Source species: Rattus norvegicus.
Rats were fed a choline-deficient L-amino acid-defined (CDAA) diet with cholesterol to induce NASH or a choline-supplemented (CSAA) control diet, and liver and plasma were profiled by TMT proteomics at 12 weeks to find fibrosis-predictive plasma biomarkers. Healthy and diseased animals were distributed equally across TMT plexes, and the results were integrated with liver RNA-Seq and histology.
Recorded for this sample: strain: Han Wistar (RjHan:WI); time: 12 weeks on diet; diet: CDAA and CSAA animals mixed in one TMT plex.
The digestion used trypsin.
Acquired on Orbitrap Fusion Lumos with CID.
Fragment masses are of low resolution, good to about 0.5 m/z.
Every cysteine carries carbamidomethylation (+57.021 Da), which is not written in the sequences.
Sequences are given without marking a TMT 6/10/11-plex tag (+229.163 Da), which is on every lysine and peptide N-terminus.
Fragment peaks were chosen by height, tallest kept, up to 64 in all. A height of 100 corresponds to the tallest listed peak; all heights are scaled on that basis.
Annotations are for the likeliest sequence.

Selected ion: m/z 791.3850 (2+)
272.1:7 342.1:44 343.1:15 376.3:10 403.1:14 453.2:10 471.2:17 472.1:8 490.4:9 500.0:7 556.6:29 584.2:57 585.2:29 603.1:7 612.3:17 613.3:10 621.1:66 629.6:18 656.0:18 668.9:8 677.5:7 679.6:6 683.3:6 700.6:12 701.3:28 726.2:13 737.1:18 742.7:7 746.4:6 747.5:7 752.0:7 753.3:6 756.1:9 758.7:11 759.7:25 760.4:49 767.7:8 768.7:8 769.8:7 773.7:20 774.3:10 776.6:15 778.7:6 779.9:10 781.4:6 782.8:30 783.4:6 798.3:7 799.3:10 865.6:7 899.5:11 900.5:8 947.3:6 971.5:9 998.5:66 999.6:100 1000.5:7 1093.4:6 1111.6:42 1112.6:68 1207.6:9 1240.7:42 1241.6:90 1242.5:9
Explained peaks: 342.1 -> y2, 471.2 -> y3, 584.2 -> y4, 683.3 -> y5, 612.3 -> b4, 798.3 -> b6, 899.5 -> b7, 998.5 -> b8, 1111.6 -> b9, 1240.7 -> b10, 453.2 -> y3-H2O, 781.4 -> b6-NH3, 782.8 -> parent-H2O++, 585.2 -> y4 isotope
First choice: DGPLGETVLECY
Assignment confidence: 0.99
Also possible: n/a
Molecular formula: C66[13C]4H109N14[15N]O24S | Explained intensity: 31% | Backbone bonds with an ion: 6 of 11 | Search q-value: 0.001 | Precursor neutral mass: 1580.755 Da | Termini: one end was not made by the enzyme | Order taken from the database: D1-L4, G5-E6, C11-Y12